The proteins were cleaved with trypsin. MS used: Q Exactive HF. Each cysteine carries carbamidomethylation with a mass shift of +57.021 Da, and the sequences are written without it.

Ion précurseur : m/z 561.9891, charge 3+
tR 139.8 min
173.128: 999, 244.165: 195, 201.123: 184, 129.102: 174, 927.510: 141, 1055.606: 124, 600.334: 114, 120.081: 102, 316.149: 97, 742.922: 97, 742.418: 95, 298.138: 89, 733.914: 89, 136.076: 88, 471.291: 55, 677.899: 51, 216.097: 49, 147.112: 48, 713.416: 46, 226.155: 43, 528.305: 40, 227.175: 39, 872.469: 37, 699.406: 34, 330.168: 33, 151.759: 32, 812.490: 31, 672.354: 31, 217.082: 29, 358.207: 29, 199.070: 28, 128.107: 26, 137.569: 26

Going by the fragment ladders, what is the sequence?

The 3+ precursor at m/z 561.9891 corresponds to a neutral mass of 1682.945 Da.

We read the y series from the C-terminus, starting from water plus a proton (19.018):
y1 147.112: +128.094 = K
y2 244.165: +97.053 = P
y3 358.207: +114.042 = N
y4 471.291: +113.084 = L/I
y5 600.334: +129.043 = E
y6 713.416: +113.082 = L/I
y7 812.490: +99.074 = V
y8 927.510: +115.020 = D
y9 1055.606: +128.096 = K
Final y -> MH+: 628.35 = unidentified residues

For the b series, read from the N-terminus and start from a proton (1.007):
b2 201.123: +200.116 = maybe L/I + S, or T + V; order not shown
b3 330.168: +129.045 = E
b 872.469: +542.301 = unidentified residues

b 330.168 plus y 1055.606 differs from the neutral mass plus two protons by 299.19 = unidentified residues

Putting the steps together: {200.116}E{299.19}KDVLELNPK. This is not a full sequence. Read L as L or I.

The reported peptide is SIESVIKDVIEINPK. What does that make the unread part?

SI accounts for the 200.116 gap (calc. 200.116).
SVI accounts for the 299.19 gap (calc. 299.185).
Whole peptide: calculated 1682.945 Da, measured 1682.945.

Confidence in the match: 0.99
Fragment assignments: y1-H2O at 129.102; y1 at 147.112; a2 at 173.128; int. ES-H2O at 199.070; b2 at 201.123; int. ES at 217.082; y2-H2O at 226.155; y2 at 244.165; int. ESV-H2O at 298.138; int. ESV at 316.149; b3 at 330.168; y3 at 358.207; y4 at 471.291; y9++ at 528.305; y5 at 600.334; y12++ at 677.899; y6 at 713.416; y13++ at 742.418; y13++ isotope at 742.922; y7 at 812.490; b8 at 872.469; y8 at 927.510; y9 at 1055.606